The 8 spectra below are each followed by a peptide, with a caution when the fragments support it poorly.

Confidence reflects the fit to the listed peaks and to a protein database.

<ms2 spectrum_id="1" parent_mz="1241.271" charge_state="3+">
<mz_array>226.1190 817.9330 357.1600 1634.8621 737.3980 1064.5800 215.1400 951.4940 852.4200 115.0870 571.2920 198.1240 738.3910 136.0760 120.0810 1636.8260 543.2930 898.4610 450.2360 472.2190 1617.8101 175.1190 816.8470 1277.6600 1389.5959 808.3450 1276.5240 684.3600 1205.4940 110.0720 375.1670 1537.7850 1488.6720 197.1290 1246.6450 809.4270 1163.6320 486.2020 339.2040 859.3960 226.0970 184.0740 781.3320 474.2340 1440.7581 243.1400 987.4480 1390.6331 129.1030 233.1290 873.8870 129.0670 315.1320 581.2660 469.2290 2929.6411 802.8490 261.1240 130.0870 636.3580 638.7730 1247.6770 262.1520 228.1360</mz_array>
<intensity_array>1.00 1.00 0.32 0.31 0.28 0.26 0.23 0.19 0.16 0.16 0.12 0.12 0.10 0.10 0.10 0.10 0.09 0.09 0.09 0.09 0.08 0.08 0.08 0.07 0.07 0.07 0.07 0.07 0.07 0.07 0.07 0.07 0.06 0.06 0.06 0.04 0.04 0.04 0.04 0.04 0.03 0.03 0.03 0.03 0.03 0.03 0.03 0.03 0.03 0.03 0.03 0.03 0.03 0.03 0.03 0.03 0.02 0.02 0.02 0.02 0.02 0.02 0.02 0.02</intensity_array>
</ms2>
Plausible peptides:
1. EIPQMPSSMFFQHN(+0.98)EALVPPYNVLVDTNFLSR - 0.50
2. EIPQMPSSMFFQHNEALVPPYNVLVDTNFLSR at M+1 - 0.25
3. EIPQMPSSMFFQ(+0.98)HNEALVPPYNVLVDTNFLSR - 0.10
What each peak is (top candidate): 226.1190: int(PQ); 817.9330: y14^2; 357.1600: int(PQM); 1634.8621: y14; 737.3980: y6; 1064.5800: y9; 215.1400: a2; 951.4940: y8; 852.4200: y7; 571.2920: int(PPYNV); 198.1240: int(PQ-28); 136.0760: Y immonium; 120.0810: F immonium; 450.2360: b4-18; 472.2190: int(PPYN); 1617.8101: y14-17; 175.1190: y1; 110.0720: H immonium; 375.1670: int(PYN); 1537.7850: y13; 197.1290: int(VP); 809.4270: y14-17^2; 1163.6320: y10; 339.2040: int(IPQ); 474.2340: int(PYNV); 1440.7581: y12; 233.1290: int(PY-28); 581.2660: b5-18; 261.1240: int(PY); 636.3580: y5; 262.1520: y2

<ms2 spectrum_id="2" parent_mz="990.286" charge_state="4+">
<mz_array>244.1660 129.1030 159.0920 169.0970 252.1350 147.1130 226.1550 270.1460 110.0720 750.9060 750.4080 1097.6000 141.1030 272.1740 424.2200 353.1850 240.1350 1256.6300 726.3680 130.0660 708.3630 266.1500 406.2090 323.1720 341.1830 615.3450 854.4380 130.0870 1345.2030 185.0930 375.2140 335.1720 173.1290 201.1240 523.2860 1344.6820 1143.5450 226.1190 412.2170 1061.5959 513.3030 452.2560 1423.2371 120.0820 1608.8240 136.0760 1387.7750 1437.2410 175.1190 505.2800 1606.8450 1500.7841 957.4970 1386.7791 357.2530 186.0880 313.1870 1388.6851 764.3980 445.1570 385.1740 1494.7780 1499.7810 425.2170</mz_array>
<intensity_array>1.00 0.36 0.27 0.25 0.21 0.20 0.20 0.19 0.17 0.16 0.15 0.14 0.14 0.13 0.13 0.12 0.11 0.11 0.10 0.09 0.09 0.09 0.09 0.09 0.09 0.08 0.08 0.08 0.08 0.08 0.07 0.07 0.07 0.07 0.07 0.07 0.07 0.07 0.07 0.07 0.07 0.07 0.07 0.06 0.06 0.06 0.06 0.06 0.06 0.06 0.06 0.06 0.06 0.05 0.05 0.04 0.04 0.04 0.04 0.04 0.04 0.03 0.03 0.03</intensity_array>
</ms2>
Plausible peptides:
1. APATTVGQPSLNPLSRPVPIDGSVTPPAHPTADGLWIPK at M+3 - 0.80
2. APATTVGQPSLN(+0.98)PLSRPVPIDGSVTPPAHPTADGLWIPK at M+2 - 0.05
What each peak is (top candidate): 244.1660: y2; 129.1030: y1-18; 159.0920: W immonium; 169.0970: b2; 252.1350: int(PAT-18); 147.1130: y1; 226.1550: y2-18; 270.1460: int(PAT); 110.0720: H immonium; 750.9060: y14^2 iso1; 750.4080: y14^2; 1097.6000: y10; 141.1030: a2; 424.2200: b5-18; 240.1350: b3; 726.3680: b8; 708.3630: b8-18; 266.1500: int(PPA); 323.1720: b4-18; 341.1830: b4; 130.0870: y1-17; 185.0930: int(PS); 173.1290: int(TV-28); 201.1240: int(TV); 523.2860: b6-18; 226.1190: int(QP); 412.2170: int(PSLN); 1606.8450: y31-17^2; 1500.7841: y14 iso1; 357.2530: y3; 186.0880: int(GQ); 313.1870: a4; 385.1740: int(PTAD); 1499.7810: y14

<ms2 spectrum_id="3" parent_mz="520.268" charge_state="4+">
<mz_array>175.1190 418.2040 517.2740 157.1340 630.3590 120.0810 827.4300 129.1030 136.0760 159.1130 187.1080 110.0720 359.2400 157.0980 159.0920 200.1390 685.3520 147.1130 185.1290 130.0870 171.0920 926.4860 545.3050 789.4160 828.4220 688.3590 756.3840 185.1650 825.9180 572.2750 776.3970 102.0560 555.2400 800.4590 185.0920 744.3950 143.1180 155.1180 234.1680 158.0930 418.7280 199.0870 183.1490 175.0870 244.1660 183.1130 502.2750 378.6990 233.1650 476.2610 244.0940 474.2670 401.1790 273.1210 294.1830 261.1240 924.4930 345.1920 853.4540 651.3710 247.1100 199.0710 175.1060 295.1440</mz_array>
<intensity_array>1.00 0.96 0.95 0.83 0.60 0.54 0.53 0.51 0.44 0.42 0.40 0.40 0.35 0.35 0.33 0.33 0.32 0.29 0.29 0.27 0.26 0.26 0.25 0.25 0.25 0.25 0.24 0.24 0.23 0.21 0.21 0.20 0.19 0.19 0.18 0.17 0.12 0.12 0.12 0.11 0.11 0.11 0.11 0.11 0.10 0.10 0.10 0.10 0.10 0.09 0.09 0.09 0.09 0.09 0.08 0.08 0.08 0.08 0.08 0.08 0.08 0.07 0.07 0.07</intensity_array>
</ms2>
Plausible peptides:
1. ALNEYADRLDKTE(+14.02)ADAIR - 0.90
Mods: methylation on E13
What each peak is: 175.1190: y1; 157.1340: a2; 136.0760: Y immonium; 359.2400: y3; 185.1290: b2; 545.3050: y5; 789.4160: y7; 688.3590: y6; 825.9180: y14^2; 572.2750: b10-18^2; 102.0560: E immonium; 744.3950: y13^2; 158.0930: y1-17; 474.2670: y4

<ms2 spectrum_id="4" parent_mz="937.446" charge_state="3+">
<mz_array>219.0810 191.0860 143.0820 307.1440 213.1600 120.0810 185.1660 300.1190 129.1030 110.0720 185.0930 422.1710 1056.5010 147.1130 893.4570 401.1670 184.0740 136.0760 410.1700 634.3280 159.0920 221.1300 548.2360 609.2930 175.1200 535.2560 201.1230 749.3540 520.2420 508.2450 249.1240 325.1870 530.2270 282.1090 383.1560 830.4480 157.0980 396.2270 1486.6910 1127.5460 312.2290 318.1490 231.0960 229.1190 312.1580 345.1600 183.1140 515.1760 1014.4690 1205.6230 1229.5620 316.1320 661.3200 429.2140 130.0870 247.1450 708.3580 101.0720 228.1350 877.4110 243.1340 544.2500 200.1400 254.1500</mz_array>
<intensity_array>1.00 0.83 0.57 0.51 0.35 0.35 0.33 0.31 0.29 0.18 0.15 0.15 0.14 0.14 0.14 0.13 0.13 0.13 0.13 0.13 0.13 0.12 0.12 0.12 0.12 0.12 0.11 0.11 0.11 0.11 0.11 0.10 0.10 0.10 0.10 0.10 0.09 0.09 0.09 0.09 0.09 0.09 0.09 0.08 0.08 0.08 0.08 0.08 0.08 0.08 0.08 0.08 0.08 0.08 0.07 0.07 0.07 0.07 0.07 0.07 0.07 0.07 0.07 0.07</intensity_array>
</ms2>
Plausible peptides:
1. SMVPSDTFLC(+57.02)ALSGINTHQDVLDC(+57.02)K at M+2 - 0.99
Mods: carbamidomethylation on C10 and carbamidomethylation on C24
What each peak is: 219.0810: b2; 191.0860: a2; 307.1440: y2; 120.0810: F immonium; 300.1190: int(PSD); 129.1030: y1-18; 110.0720: H immonium; 422.1710: y3; 147.1130: y1; 401.1670: int(PSDT); 634.3280: y5; 548.2360: int(PSDTF); 535.2560: y4; 749.3540: y6; 282.1090: int(PSD-18); 1486.6910: y13; 318.1490: b3; 345.1600: int(LC(+57.02)A); 1014.4690: y8; 1229.5620: y10; 661.3200: int(PSDTFL); 130.0870: y1-17; 101.0720: Q immonium; 877.4110: y7

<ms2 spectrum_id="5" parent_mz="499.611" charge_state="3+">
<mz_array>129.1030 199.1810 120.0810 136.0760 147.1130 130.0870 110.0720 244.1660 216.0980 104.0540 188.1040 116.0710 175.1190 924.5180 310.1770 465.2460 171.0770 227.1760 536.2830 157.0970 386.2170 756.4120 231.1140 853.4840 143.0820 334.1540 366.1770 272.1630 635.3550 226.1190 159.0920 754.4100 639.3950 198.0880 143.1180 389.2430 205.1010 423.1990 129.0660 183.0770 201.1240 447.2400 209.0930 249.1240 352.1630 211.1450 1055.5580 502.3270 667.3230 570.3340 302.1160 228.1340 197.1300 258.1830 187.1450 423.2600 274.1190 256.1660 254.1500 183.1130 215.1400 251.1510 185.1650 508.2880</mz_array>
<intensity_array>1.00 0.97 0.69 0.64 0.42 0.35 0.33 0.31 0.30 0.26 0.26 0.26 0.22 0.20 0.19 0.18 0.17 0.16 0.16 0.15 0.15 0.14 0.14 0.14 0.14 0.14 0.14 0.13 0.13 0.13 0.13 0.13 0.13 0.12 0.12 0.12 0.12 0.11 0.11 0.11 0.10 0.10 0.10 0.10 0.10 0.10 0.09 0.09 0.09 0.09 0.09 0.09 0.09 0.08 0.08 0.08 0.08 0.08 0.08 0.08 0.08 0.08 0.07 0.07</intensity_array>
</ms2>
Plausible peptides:
1. LINTMAVDHLVE(+14.02)K - 0.90
Mods: methylation on E12
What each peak is: 129.1030: y1-18; 199.1810: a2; 147.1130: y1; 130.0870: y1-17; 110.0720: H immonium; 104.0540: M immonium; 924.5180: y8; 465.2460: int(VDHL); 227.1760: b2; 853.4840: y7; 366.1770: int(DHL); 272.1630: y2-18; 754.4100: y6; 639.3950: y5; 389.2430: y3; 423.1990: int(AVDH); 352.1630: int(VDH); 1055.5580: y9; 502.3270: y4

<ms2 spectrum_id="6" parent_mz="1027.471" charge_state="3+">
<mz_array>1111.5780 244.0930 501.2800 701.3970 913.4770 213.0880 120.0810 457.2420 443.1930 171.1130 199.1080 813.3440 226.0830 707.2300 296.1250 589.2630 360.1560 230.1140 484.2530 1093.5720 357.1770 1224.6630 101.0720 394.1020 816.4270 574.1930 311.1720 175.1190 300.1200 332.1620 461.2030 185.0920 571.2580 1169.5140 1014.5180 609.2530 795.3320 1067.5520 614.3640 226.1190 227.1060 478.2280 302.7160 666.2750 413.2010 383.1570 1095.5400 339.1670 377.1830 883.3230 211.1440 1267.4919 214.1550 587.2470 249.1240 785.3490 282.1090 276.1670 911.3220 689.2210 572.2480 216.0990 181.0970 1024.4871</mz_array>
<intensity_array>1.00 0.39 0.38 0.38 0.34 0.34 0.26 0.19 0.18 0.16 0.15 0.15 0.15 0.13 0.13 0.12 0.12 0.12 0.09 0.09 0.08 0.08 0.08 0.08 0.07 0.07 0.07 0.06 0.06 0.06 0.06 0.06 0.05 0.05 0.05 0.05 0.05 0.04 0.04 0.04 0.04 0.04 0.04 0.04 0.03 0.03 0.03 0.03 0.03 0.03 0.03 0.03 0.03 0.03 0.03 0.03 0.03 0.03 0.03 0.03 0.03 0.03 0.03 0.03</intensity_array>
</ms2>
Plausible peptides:
1. ENIPES(+79.97)PTDGFPDFTQLPTPDSLPQTR at M+1 - 0.90
2. ENIPESPT(+79.97)DGFPDFTQLPTPDSLPQTR at M+1 - 0.05
Mods: phosphorylation on S6
What each peak is (top candidate): 1111.5780: y10; 244.0930: b2; 501.2800: y4; 701.3970: y6; 913.4770: y8; 213.0880: int(PD); 120.0810: F immonium; 457.2420: y8^2; 171.1130: int(PT-28); 199.1080: int(PT); 226.0830: b2-18; 707.2300: int(PES(+79.97)PTD); 589.2630: int(PDFTQ); 360.1560: int(FPD); 230.1140: int(TQ); 484.2530: y4-17; 1093.5720: y10-18; 357.1770: b3; 1224.6630: y11; 101.0720: Q immonium; 394.1020: int(PES(+79.97)); 816.4270: y7; 175.1190: y1; 300.1200: int(PDS); 461.2030: int(PDFT); 185.0920: int(PD-28); 1169.5140: b11-98; 1014.5180: y9; 614.3640: y5; 226.1190: int(PQ); 413.2010: int(PDSL); 339.1670: b3-18; 377.1830: int(FTQ); 211.1440: int(IP); 1267.4919: b11; 249.1240: int(FT); 282.1090: int(PDS-18); 276.1670: y2; 216.0990: a2; 181.0970: int(PT-18)

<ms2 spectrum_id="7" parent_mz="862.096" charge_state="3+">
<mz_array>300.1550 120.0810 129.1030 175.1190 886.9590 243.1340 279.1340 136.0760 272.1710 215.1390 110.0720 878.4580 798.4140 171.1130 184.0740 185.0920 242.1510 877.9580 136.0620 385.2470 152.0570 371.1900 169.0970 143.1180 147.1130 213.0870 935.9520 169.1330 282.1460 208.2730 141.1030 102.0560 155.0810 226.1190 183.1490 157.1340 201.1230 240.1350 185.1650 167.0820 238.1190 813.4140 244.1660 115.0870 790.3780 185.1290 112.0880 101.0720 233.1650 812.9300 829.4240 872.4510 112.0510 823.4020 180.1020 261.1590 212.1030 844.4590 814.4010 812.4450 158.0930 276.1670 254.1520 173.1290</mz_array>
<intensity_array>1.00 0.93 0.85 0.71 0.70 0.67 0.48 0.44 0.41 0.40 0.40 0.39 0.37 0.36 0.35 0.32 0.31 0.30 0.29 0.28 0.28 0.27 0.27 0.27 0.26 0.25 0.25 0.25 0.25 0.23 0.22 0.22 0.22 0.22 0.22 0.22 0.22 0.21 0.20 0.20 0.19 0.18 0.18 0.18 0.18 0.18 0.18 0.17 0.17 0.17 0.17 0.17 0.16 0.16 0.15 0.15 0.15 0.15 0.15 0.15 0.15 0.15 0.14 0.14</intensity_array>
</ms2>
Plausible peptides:
1. IEGIAIDPPSSSSSLLS(+79.97)SSRLGSGGK at M+2 - 0.25
2. IEGIAIDPPSSSSSLLSSSRLGS(+79.97)GGK at M+2 - 0.05
3. IEGIAIDPPSSSSSLLSS(+79.97)SRLGSGGK at M+2 - 0.05
4. IEGIAIDPPSSSSS(+79.97)LLSSSRLGSGGK at M+2 - 0.05
What each peak is (top candidate): 300.1550: b3; 129.1030: y1-18; 886.9590: y19-98^2; 243.1340: b2; 215.1390: a2; 147.1130: y1; 935.9520: y19^2; 282.1460: b3-18; 102.0560: E immonium; 112.0880: R-17 immonium; 261.1590: y3

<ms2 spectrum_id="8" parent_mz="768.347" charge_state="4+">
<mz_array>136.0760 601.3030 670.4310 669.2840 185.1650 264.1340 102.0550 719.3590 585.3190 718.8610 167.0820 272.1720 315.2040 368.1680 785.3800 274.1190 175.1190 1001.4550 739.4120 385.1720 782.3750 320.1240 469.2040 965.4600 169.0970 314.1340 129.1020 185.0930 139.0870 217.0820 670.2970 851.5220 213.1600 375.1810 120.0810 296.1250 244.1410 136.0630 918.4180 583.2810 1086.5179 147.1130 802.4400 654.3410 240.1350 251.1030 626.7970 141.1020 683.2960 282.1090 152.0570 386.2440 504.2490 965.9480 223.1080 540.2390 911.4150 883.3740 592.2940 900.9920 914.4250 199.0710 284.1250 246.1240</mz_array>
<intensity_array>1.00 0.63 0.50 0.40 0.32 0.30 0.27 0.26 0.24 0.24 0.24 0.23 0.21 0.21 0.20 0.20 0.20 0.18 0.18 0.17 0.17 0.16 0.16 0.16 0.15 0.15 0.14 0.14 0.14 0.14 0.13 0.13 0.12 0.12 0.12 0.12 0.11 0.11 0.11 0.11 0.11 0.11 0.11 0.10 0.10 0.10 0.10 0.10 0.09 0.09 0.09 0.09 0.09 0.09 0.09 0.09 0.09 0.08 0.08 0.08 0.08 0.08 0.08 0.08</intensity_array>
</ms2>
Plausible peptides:
1. VIPAAGGDAEIEPSEAPDS(+79.97)PPATSEPPMEK at M+1 - 0.85
Mods: phosphorylation on S19
What each peak is: 601.3030: y5; 185.1650: a2; 102.0550: E immonium; 129.1020: y1-18; 213.1600: b2; 918.4180: y8; 1086.5179: y10; 147.1130: y1; 626.7970: y12-98^2; 504.2490: y4

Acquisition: Taxonomy: Neurospora crassa. For digestion, trypsin was used. The peptides were measured on Q Exactive.